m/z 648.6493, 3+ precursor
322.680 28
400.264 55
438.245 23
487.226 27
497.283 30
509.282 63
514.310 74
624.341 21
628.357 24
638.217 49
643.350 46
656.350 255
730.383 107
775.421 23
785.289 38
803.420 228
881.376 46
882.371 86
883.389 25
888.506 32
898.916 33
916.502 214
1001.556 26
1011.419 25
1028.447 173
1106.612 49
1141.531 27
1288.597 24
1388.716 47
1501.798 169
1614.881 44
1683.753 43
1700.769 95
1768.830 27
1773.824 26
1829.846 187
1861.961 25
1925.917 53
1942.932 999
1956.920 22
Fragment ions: 400.264 [y3]; 514.310 [y4]; 643.350 [y5]; 730.383 [y6]; 881.376 [y7]; 1028.447 [y8]; 1141.531 [y9]; 1288.597 [y10]; 438.245 [b4]; 509.282 [b5]; 656.350 [b6]; 803.420 [b7]; 916.502 [b8]; 1700.769 [b14]; 497.283 [y4-NH3]; 1011.419 [y8-NH3]; 1683.753 [b14-NH3]; 628.357 [a6]; 775.421 [a7]; 888.506 [a8]; 487.226 [internal-SENR]
Likeliest peptide: RPPSAFFLFC[Trioxidation]SENRPK
Reliability: probable, 90%
Modified residues: trioxidation on C10; Precursor mass error: -5.1 ppm; Share of listed intensity explained: 46%; Bond coverage: 11 of 15; From protein: High mobility group protein B2 (Hmgb2, P30681); Protein positions: 97-112; Species: Mus musculus; Neutral mass: 1942.926 Da; Order taken from the database: R1-S4, P15-K16

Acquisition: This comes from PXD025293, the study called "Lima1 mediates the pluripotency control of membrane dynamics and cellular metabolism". Organism(s): Mus musculus. The study examines the role of Lima1 in mouse embryos and pluripotent stem cells, including its control by the naive pluripotency circuit and its function in membrane blebbing and mitochondrial energetics. This proteomics dataset identifies potential Lima1 interactors by proximity-dependent biotinylation followed by enrichment of biotinylated peptides. Recorded for this sample: treatment: proximity-dependent biotinylation of Lima1 interactors; extract: anti-biotin antibody enrichment of biotinylated peptides. The peptides result from digestion with trypsin. Spectra from timsTOF Pro. Note that fragments of known charge are reported as if singly charged.